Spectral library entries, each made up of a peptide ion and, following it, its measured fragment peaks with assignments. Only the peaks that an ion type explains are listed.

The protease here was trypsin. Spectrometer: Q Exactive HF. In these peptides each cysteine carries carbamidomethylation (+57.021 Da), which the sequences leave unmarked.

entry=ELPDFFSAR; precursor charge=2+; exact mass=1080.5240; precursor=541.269
Product m/z | relative abundance | Annotation
----- | ----- | -----
175.119 | 1083 | y1
185.092 | 1569 | PD-CO internal
213.087 | 5244 | PD internal
215.138 | 6074 | a2
243.133 | 1037 | b2
333.188 | 1385 | y3
480.256 | 1692 | y4
627.320 | 10000 | y5
742.346 | 5801 | y6
839.410 | 5210 | y7
Assignment confidence: secure